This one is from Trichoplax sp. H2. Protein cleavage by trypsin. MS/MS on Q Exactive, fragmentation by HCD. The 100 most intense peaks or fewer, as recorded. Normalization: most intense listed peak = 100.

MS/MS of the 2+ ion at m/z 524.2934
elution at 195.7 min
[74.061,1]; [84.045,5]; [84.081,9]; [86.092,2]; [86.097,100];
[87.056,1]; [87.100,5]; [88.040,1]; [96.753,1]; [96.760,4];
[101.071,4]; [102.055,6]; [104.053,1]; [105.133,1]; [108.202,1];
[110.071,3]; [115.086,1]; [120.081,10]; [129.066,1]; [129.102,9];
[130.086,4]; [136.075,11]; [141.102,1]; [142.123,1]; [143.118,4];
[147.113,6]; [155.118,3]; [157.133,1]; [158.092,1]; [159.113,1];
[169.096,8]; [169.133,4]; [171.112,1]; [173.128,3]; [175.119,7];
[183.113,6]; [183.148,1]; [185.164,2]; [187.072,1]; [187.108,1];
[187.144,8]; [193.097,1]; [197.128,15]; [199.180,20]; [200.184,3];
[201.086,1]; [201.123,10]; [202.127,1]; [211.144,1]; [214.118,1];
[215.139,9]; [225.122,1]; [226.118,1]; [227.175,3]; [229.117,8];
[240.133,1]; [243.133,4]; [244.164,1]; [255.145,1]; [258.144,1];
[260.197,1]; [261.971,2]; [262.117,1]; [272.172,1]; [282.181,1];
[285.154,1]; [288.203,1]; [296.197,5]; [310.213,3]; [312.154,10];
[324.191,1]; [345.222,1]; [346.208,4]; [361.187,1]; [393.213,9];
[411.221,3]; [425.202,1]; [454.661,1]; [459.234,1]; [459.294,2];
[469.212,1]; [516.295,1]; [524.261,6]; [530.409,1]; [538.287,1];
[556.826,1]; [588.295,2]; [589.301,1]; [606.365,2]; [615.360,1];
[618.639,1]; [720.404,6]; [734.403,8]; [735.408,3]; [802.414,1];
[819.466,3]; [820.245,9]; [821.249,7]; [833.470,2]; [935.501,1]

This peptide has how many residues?
9 amino acid residues.

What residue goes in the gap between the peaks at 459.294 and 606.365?
For a gap of 147.071, the match is phenylalanine (F), with residue mass 147.068.

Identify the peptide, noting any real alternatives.
#1 LDVNFLAQK, probability 0.99

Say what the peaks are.
ion	m/z
immonium Q-NH3	84.045
immonium K-NH3	84.081
immonium L/I	86.097
immonium N	87.056
immonium L/I+i	87.100
immonium D	88.040
immonium Q	101.071
immonium F	120.081
y1-H2O	129.102
y1-NH3	130.086
y1	147.113
a2	201.123
a2+i	202.127
internal VN	214.118
b2	229.117
y2-NH3	258.144
internal NF	262.117
y3	346.208
internal VNF	361.187
b4-NH3	425.202
y8-NH3(2+)	459.234
y4	459.294
y5	606.365
y6	720.404
y7	819.466